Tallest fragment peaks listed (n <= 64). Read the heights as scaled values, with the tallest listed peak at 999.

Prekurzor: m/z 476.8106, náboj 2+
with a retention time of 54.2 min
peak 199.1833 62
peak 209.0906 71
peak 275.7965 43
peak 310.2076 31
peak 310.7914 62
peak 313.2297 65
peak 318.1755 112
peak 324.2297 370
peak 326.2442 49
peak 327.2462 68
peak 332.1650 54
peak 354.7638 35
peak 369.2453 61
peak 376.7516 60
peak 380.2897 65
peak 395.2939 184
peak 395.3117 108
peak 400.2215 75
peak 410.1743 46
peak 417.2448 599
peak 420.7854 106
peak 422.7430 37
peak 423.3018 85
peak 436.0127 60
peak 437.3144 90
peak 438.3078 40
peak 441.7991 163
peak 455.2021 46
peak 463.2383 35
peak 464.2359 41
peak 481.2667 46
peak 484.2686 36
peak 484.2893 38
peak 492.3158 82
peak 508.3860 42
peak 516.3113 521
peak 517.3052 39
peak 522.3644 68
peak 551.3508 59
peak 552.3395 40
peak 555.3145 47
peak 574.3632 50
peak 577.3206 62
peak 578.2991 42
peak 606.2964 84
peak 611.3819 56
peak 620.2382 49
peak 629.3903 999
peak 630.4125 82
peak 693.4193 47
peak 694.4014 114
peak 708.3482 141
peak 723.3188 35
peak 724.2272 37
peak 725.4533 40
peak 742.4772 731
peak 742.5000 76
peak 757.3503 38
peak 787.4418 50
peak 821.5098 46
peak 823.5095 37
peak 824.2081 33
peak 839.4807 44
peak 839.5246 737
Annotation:
- 318.1755: y3
- 417.2448: y4
- 516.3113: y5
- 629.3903: y6
- 742.4772: y7
- 839.5246: y8
- 324.2297: b3
- 437.3144: b4
- 400.2215: y4-NH3
- 725.4533: y7-NH3
- 326.2442: internal LLV
- 369.2453: internal LVVG
- 522.3644: internal PLLVV
Rank 1: IPLLVVGNK
Probability: 99%
Modified residues: none
Mass error: -5.3 ppm
Explained intensity: 59%
Cleavages seen: 6 of 8
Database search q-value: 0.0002
Observed mass: 951.607 Da
Order not shown by the fragments: G7-K9

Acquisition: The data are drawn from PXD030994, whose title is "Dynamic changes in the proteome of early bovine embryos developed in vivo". Organism(s): Bos taurus. The study follows proteome changes across preimplantation development of bovine embryos produced in vivo in superovulated, inseminated donor cows. Pools of embryos at successive stages (8-12 cell, morula, compact morula, blastocyst in these runs) were compared by label-free spectral counting, with pairwise comparisons between consecutive stages. Embryo pools lysed, reduced, alkylated and Trypsin/LysC digested with PreOmics iST kit; one embryo-equivalent (~300 ng) on Aurora C18 nanoLC column, 120 min gradient, timsTOF Pro DDA-PASEF; spectral counting quantification. Protein digestion was performed with trypsin. Data were collected on timsTOF Pro.